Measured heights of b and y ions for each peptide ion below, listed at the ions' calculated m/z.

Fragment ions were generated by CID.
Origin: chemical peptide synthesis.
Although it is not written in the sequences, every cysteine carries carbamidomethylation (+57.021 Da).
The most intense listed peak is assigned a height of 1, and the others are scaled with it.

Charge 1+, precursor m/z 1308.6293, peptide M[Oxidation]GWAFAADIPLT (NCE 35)
pic 462.181 / 0.010 "b4"
pic 609.249 / 0.020 "b5"
pic 680.286 / 0.040 "b6"
pic 751.323 / 0.060 "b7"
pic 866.350 / 0.170 "b8"
pic 979.434 / 1.000 "b9"
pic 1076.487 / 0.040 "b10"
pic 1189.571 / 0.150 "b11"

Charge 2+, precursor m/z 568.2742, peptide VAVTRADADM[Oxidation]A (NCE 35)
pic 171.113 / 0.040 "b2"
pic 237.090 / 0.120 "y2"
pic 264.169 / 0.010 "b5++"
pic 270.181 / 0.060 "b3"
pic 352.117 / 0.210 "y3"
pic 371.229 / 0.020 "b4"
pic 423.154 / 0.160 "y4"
pic 450.233 / 0.080 "b9++"
pic 483.221 / 0.300 "y9++"
pic 518.740 / 0.040 "y10++"
pic 523.750 / 1.000 "b10++"
pic 527.330 / 0.330 "b5"
pic 538.181 / 0.180 "y5"
pic 598.367 / 0.120 "b6"
pic 609.218 / 0.120 "y6"
pic 713.394 / 0.370 "b7"
pic 765.320 / 0.060 "y7"
pic 784.431 / 0.410 "b8"
pic 866.367 / 0.270 "y8"
pic 899.458 / 0.310 "b9"
pic 965.436 / 0.210 "y9"
pic 1036.473 / 0.020 "y10"

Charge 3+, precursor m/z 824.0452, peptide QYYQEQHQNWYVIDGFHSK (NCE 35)
pic 292.129 / 0.078 "b2"
pic 371.204 / 0.062 "y3"
pic 402.206 / 0.047 "y7++"
pic 451.740 / 0.047 "y8++"
pic 455.193 / 0.031 "b3"
pic 518.272 / 0.031 "y4"
pic 533.272 / 0.078 "y9++"
pic 575.294 / 0.500 "y5"
pic 583.251 / 0.031 "b4"
pic 610.260 / 0.062 "b9++"
pic 626.311 / 0.109 "y10++"
pic 683.333 / 0.031 "y11++"
pic 690.321 / 0.484 "y6"
pic 703.300 / 0.141 "b10++"
pic 712.294 / 0.062 "b5"
pic 747.362 / 0.094 "y12++"
pic 784.831 / 0.234 "b11++"
pic 803.405 / 1.000 "y7"
pic 815.892 / 0.250 "y13++"
pic 834.365 / 0.031 "b12++"
pic 840.352 / 0.016 "b6"
pic 879.921 / 0.109 "y14++"
pic 890.908 / 0.031 "b13++"
pic 902.473 / 0.672 "y8"
pic 944.442 / 0.141 "y15++"
pic 948.421 / 0.078 "b14++"
pic 976.932 / 0.016 "b15++"
pic 977.411 / 0.047 "b7"
pic 1008.472 / 0.109 "y16++"
pic 1050.466 / 0.031 "b16++"
pic 1065.536 / 0.531 "y9"
pic 1090.003 / 0.188 "y17++"
pic 1105.470 / 0.031 "b8"
pic 1118.995 / 0.094 "b17++"
pic 1162.511 / 0.047 "b18++"
pic 1171.535 / 0.047 "y18++"
pic 1219.513 / 0.031 "b9"
pic 1251.616 / 0.078 "y10"
pic 1365.659 / 0.047 "y11"
pic 1405.592 / 0.031 "b10"

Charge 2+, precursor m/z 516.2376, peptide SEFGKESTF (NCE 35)
pic 166.086 / 0.266 "y1"
pic 217.082 / 0.422 "b2"
pic 267.134 / 0.109 "y2"
pic 354.166 / 0.047 "y3"
pic 364.150 / 0.125 "b3"
pic 383.174 / 0.016 "b7++"
pic 408.200 / 0.328 "y7++"
pic 421.172 / 0.031 "b4"
pic 433.698 / 0.172 "b8++"
pic 472.722 / 0.016 "y8++"
pic 483.209 / 0.031 "y4"
pic 549.267 / 0.031 "b5"
pic 611.304 / 0.031 "y5"
pic 668.325 / 0.281 "y6"
pic 678.309 / 0.031 "b6"
pic 765.341 / 0.094 "b7"
pic 815.393 / 1.000 "y7"
pic 866.389 / 0.344 "b8"

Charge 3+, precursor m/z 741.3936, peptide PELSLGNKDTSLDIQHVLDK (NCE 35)
pic 227.103 / 0.110 "b2"
pic 262.140 / 0.060 "y2"
pic 340.187 / 0.120 "b3"
pic 375.224 / 0.100 "y3"
pic 427.219 / 0.120 "b4"
pic 474.292 / 0.080 "y4"
pic 477.748 / 0.030 "b9++"
pic 484.264 / 0.040 "y8++"
pic 528.272 / 0.040 "b10++"
pic 540.303 / 0.110 "b5"
pic 571.788 / 0.020 "b11++"
pic 584.322 / 0.050 "y10++"
pic 597.324 / 0.060 "b6"
pic 611.351 / 0.260 "y5"
pic 628.330 / 0.070 "b12++"
pic 634.846 / 0.100 "y11++"
pic 685.844 / 0.350 "b13++"
pic 692.359 / 0.110 "y12++"
pic 711.367 / 0.080 "b7"
pic 756.407 / 0.090 "y13++"
pic 806.415 / 0.070 "b15++"
pic 813.428 / 0.050 "y14++"
pic 839.462 / 0.040 "b8"
pic 841.939 / 0.530 "y15++"
pic 852.494 / 0.220 "y7"
pic 874.944 / 0.100 "b16++"
pic 898.481 / 0.280 "y16++"
pic 924.479 / 0.300 "b17++"
pic 941.997 / 0.680 "y17++"
pic 954.489 / 0.100 "b9"
pic 967.521 / 0.300 "y8"
pic 981.021 / 0.290 "b18++"
pic 998.539 / 1.000 "y18++"
pic 1038.534 / 0.370 "b19++"
pic 1055.537 / 0.070 "b10"
pic 1063.060 / 0.190 "y19++"
pic 1080.605 / 0.070 "y9"
pic 1142.569 / 0.040 "b11"
pic 1167.637 / 0.050 "y10"
pic 1255.653 / 0.040 "b12"
pic 1268.684 / 0.040 "y11"
pic 1370.680 / 0.060 "b13"
pic 1383.711 / 0.020 "y12"
pic 1483.764 / 0.010 "b14"

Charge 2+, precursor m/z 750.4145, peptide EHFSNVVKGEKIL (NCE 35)
pic 245.186 / 0.051 "y2"
pic 267.109 / 0.034 "b2"
pic 344.224 / 0.034 "y6++"
pic 357.664 / 0.034 "b6++"
pic 373.281 / 0.085 "y3"
pic 407.198 / 0.034 "b7++"
pic 414.177 / 0.102 "b3"
pic 443.292 / 0.017 "y8++"
pic 471.246 / 0.051 "b8++"
pic 499.756 / 0.034 "b9++"
pic 501.209 / 0.034 "b4"
pic 502.324 / 0.051 "y4"
pic 543.830 / 0.068 "y10++"
pic 559.345 / 0.102 "y5"
pic 564.278 / 0.102 "b10++"
pic 615.252 / 0.068 "b5"
pic 617.364 / 0.153 "y11++"
pic 628.325 / 0.153 "b11++"
pic 684.867 / 1.000 "b12++"
pic 685.893 / 0.559 "y12++"
pic 687.440 / 0.203 "y6"
pic 714.321 / 0.271 "b6"
pic 786.508 / 0.102 "y7"
pic 813.389 / 0.102 "b7"
pic 885.577 / 0.051 "y8"
pic 941.484 / 0.068 "b8"
pic 998.505 / 0.034 "b9"
pic 999.620 / 0.068 "y9"
pic 1086.652 / 0.119 "y10"
pic 1127.548 / 0.102 "b10"
pic 1233.720 / 0.153 "y11"
pic 1255.643 / 0.034 "b11"